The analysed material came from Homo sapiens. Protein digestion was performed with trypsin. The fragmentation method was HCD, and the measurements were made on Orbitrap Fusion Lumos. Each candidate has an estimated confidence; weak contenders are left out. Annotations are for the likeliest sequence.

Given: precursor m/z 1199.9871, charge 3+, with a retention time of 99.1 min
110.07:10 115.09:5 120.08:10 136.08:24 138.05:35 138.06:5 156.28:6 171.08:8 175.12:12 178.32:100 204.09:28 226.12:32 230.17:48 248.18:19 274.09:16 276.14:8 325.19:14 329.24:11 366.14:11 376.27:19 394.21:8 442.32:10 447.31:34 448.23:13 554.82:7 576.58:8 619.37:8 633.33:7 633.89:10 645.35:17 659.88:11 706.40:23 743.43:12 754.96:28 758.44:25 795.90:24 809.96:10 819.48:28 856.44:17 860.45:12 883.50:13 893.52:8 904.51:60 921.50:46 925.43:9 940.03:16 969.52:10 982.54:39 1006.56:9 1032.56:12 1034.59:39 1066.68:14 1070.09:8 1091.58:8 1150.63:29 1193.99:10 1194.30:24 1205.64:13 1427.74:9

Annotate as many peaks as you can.
376.27 [y_1 +K[TMT6plex]], 447.31 [y_2 +A], 1066.68 [y_5 +FK[TMT6plex]D], 633.89 [y_7++ +SI], 754.96 [y_9++ +LE], 904.51 [y_12++ +PSD], 940.03 [y_13++ +A], 1032.56 [y_15++ +NA], 645.35 [b_3 +[Acetyl]-MNK[TMT6plex]], 758.44 [b_4 +L], 921.50 [b_5 +Y], 1034.59 [b_6 +I], 1205.64 [b_8 +GN], 659.88 [b_9++ +L], 860.45 [b_13++], 1193.99 [parent-H2O+++], 1194.30 [parent-NH3+++], 120.08 [Imm-F], 136.08 [Imm-Y], 230.17 [whole tag]

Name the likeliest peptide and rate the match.
[Acetyl]-MNK[TMT6plex]LYIGNLSENAAPSDLESIFK[TMT6plex]DAK[TMT6plex] [0.99]

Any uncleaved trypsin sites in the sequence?
2 (after K3 and K23).

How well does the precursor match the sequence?
The computed m/z is 1199.9862; the error is therefore +0.7 ppm.